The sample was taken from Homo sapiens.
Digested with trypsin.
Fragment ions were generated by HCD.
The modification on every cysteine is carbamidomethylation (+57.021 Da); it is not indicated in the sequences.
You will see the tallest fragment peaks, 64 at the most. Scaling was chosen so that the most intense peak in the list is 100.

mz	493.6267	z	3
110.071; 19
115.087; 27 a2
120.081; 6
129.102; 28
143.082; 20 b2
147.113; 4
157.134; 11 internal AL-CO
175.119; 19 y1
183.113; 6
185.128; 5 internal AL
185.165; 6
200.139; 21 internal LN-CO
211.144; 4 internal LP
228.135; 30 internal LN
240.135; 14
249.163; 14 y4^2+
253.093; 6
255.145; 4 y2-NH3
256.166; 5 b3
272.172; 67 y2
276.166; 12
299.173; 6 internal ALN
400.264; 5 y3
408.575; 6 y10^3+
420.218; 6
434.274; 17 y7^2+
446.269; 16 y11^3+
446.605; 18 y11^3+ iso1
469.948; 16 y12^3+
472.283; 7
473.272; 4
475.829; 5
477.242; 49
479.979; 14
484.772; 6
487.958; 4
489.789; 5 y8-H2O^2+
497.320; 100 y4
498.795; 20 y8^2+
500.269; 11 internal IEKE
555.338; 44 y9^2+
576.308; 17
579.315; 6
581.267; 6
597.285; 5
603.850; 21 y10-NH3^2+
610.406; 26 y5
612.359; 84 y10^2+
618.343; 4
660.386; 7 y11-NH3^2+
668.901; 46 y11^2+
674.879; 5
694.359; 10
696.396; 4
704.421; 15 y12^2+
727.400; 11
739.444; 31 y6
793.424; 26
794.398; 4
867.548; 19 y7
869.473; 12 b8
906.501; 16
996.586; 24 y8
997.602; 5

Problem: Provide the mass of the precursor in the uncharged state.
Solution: Taking the proton mass 1.00728 off the m/z and then multiplying by 3 gives 1477.858 Da.

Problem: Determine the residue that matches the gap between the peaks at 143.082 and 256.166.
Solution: The spacing of 113.084 matches leucine or isoleucine (L/I), whose residue mass is 113.084.

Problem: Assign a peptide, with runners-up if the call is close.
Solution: AALNIEKELPKPR
How sure: confident